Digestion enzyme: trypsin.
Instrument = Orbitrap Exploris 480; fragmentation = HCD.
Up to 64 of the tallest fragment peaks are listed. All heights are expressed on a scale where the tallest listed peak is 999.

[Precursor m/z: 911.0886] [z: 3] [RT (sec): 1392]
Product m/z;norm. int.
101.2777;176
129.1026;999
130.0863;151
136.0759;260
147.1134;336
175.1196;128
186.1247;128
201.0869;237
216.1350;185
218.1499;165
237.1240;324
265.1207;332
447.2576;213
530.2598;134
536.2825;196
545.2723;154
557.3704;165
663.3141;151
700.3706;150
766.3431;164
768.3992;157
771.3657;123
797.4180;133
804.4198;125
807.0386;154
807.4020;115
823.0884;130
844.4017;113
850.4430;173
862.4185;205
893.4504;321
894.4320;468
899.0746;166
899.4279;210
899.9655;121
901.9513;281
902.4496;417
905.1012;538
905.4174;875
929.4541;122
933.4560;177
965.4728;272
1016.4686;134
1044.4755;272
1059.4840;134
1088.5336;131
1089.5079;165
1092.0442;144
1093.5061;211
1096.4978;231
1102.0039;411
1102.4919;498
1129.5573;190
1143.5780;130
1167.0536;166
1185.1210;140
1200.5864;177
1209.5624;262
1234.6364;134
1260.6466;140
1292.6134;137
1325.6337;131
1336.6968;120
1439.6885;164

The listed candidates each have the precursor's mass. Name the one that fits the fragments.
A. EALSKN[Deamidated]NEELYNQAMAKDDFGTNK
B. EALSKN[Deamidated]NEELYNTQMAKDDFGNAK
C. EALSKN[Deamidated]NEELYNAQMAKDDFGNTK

B: EALSKN[Deamidated]NEELYNTQMAKDDFGNAK. Count of matched b and y ions: 10 for A, 16 for B and 10 for C.

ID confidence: 90%
Alternative assignments: EALSKNN[Deamidated]EELYNTQMAKDDFGNAK, 5%
Marked peaks (first sequence):
147.1134: y1
218.1499: y2
536.2825: y5
766.3431: y7
894.4320: y8
965.4728: y9
1096.4978: y10
1325.6337: y12
663.3141: y12++
1044.4755: y18++
1102.0039: y19++
1209.5624: y21++
844.4017: y22+++
201.0869: b2
1016.4686: b9
1129.5573: b10
1292.6134: b11
129.1026: y1-H2O
130.0863: y1-NH3
1089.5079: b19-H2O++
905.1012: prec-H2O+++
905.4174: prec-NH3+++
136.0759: Y immonium